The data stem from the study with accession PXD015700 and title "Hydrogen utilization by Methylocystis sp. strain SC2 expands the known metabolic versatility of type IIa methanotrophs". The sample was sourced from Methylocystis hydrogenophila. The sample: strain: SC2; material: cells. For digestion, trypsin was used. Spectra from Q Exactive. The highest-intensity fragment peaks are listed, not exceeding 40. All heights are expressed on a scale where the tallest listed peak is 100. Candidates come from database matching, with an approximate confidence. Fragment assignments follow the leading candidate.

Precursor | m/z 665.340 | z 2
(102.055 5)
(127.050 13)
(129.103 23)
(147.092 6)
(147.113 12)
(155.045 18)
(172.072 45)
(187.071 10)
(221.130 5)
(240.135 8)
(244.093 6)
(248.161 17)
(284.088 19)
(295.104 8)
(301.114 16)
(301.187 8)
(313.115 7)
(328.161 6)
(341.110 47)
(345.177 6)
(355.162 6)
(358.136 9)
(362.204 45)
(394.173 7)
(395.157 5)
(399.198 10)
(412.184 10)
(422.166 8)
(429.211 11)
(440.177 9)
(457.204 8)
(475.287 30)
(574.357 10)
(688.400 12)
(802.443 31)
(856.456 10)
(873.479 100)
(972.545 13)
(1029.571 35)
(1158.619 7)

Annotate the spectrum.
147.113 [y1 +K]; 248.161 [y2 +T]; 362.204 [y3 +N]; 475.287 [y4 +I]; 574.357 [y5 +V]; 688.400 [y6 +N]; 802.443 [y7 +N]; 873.479 [y8 +A]; 972.545 [y9 +V]; 1029.571 [y10 +G]; 1158.619 [y11 +E]; 172.072 [b2 +GN]; 301.114 [b3 +E]; 358.136 [b4 +G]; 457.204 [b5 +V]; 129.103 [y1-H2O]; 345.177 [y3-NH3]; 856.456 [y8-NH3]; 155.045 [b2-NH3]; 284.088 [b3-NH3]; 341.110 [b4-NH3]; 440.177 [b5-NH3]; 429.211 [a5]; 187.071 [EG internal]; 244.093 [NE internal]; 328.161 [NNV internal]; 399.198 [VANN internal]; 102.055 [immonium E]

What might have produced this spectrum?
GNEGVANNVINTK, secure, 99%

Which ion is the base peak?
At m/z 873.479 the ion is y8, which denotes the last 8 residues (ANNVINTK), charge 1+.

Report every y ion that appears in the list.
y1, y2, y3, y4, y5, y6, y7, y8, y9, y10 and y11.

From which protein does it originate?
PBP domain-containing protein (LMG27198_48470, A0A9W6LUI8, Methylocystis echinoides), residues 19 to 31.